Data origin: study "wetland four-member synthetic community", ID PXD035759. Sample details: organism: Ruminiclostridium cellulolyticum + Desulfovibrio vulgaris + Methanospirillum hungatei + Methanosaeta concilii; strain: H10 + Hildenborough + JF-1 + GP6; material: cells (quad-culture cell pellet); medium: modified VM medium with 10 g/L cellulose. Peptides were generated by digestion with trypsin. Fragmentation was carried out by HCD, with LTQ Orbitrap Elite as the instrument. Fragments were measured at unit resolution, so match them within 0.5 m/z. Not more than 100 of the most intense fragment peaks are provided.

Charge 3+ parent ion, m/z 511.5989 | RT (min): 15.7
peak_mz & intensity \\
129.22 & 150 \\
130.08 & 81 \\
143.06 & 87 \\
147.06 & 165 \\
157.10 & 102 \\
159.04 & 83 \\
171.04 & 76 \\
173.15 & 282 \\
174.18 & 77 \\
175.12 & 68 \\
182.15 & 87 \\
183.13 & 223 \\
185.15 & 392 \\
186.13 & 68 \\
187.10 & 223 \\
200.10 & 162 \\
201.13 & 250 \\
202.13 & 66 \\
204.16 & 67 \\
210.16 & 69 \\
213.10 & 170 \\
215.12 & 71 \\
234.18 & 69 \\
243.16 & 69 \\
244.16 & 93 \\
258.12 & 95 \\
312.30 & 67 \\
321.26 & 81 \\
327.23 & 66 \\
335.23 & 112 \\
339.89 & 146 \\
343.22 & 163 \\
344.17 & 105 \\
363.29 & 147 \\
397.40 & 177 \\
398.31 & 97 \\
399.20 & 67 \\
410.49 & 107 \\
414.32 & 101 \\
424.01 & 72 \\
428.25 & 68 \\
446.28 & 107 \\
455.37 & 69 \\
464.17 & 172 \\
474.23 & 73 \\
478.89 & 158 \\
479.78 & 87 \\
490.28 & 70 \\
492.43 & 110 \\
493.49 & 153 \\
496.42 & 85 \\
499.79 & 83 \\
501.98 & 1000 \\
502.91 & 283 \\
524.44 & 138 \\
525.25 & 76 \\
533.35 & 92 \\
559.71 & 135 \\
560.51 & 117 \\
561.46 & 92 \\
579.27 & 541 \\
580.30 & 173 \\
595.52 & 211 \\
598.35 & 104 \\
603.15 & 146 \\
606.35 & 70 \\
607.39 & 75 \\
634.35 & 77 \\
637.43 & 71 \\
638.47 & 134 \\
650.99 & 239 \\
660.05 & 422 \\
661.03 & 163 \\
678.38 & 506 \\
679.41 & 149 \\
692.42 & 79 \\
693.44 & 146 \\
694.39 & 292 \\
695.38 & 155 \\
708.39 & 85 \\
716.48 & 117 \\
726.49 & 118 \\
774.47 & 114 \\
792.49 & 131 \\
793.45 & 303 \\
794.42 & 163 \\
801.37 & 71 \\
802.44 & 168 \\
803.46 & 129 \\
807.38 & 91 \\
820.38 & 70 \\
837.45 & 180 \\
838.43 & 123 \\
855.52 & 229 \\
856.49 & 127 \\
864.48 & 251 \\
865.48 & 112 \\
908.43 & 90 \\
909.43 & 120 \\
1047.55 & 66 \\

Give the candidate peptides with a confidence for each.
1. LKVAEGAGEVDETSK (prob. 0.98)

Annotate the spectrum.
147.06 y1 | 234.18 y2 | 335.23 y3 | 339.89 y6²⁺ | 428.25 b9²⁺ | 446.28 y4-H2O | 464.17 y4 | 579.27 y5 | 580.30 y5 isotope | 598.35 b6 | 637.43 y13-H2O²⁺ | 678.38 y6 | 679.41 y6 isotope | 708.39 b8-H2O | 726.49 b8 | 807.38 y7 | 837.45 b9-H2O | 838.43 b9-H2O isotope | 855.52 b9 | 856.49 b9 isotope | 864.48 y8 | 865.48 y8 isotope